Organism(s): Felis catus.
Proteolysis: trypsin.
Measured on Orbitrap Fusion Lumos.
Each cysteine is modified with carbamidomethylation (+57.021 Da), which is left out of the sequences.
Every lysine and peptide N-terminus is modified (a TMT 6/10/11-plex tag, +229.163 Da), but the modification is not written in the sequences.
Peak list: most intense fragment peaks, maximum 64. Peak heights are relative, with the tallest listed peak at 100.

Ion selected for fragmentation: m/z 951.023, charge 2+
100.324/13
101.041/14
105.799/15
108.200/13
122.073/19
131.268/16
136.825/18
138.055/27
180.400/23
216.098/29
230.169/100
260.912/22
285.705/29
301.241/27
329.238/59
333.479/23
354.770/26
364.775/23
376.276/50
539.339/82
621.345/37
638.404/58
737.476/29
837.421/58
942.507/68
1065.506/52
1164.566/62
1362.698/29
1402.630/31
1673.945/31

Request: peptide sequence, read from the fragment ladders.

Taking the precursor at m/z 951.023 with its charge of 2+, we get a neutral mass of 1900.031 Da.

Beginning at water plus a proton (19.018), read the y ions from the C-terminus:
y1 376.276: +357.258 = K(+229.16)
y2 539.339: +163.063 = Y
y3 638.404: +99.065 = V
y4 737.476: +99.072 = V
The last y ion falls 1163.56 short of MH+, which corresponds to an open gap

The b ladder begins at 1.007 (a proton) and is read from the N-terminus:
b1 329.238: +328.231 = V with the terminal +229.16
b3 621.345: +292.107 = a gap that could be E + Y
b5 837.421: +216.076 = a gap that could be D + T, or E + S
b7 1065.506: +228.085 = a gap that could be M + P, or N + N
b8 1164.566: +99.060 = V
b10 1362.698: +198.132 = maybe V + V
From the last b ion to the whole peptide (MH+ - H2O): 520.33 = a gap that could be K(+229.16) + Y

Putting the steps together: V[gap 292.107][gap 216.076][gap 228.085]VVVYK. This is not a full sequence.

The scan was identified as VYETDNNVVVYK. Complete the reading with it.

292.107 Da is YE, whose residues add up to 292.106.
216.076 Da is TD, whose residues add up to 216.075.
228.085 Da is NN, whose residues add up to 228.086.
The peptide's calculated mass is 1900.035 Da.

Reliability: 99%
Assignments: tag ion = 230.169, y2 = 539.339, prec-NH3^2 = 942.507, b8 = 1164.566, b1 = 329.238, b5 = 837.421, y3 = 638.404, b7 = 1065.506, y1 = 376.276, b3 = 621.345, y4 = 737.476, b10 = 1362.698, a1 = 301.241